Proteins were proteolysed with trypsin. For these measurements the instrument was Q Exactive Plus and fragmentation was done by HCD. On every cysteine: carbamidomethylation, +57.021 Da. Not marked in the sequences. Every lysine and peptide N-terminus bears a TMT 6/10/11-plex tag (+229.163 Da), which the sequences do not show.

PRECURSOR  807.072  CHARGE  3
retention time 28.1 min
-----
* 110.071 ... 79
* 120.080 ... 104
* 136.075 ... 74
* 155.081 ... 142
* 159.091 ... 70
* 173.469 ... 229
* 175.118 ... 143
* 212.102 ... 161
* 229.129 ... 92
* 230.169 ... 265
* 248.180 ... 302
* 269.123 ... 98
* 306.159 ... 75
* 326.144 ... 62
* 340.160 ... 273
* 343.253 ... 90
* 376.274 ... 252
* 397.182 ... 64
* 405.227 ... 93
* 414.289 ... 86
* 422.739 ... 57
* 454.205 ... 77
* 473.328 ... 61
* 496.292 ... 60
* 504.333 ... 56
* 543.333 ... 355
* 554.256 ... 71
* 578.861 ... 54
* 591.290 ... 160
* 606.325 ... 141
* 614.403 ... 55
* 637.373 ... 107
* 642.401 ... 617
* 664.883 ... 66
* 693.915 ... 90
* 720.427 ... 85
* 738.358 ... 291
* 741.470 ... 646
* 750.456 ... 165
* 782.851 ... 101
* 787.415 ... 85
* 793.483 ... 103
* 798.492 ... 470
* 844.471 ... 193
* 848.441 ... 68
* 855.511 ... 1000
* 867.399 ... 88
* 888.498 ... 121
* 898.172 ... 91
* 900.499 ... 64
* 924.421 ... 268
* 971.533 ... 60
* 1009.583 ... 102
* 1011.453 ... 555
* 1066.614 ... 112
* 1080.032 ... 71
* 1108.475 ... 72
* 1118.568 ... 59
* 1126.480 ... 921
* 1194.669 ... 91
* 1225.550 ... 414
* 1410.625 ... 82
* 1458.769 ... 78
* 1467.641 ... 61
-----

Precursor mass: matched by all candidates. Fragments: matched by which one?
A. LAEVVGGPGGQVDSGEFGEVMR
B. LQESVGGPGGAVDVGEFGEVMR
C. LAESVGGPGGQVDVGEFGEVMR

The answer is LAEVVGGPGGQVDSGEFGEVMR, option A. Tally of matched b and y ions: 23 for A, 9 for B and 10 for C.

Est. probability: 99%
Fragment assignments: b7 855.511; y10 1126.480; b5 741.470; b4 642.401; y9 1011.453; b6 798.492; y11 1225.550; b3 543.333; y6 738.358; int(PGGQ) 340.160; y8 924.421; tag ion 230.169; int(GGP) 212.102; y5 591.290; y1 175.118; int(GP) 155.081; b10 1066.614; immonium F 120.080; b9 1009.583; y15 2+ 782.851; int(GGPG) 269.123; y3 405.227; b11 1194.669; b1 343.253; y7 867.399; b2 414.289; y13 1410.625; y8-NH3 2+ 454.205; y2 306.159; y10-H2O 1108.475; int(PGGQVD) 554.256; y14 1467.641; a4 614.403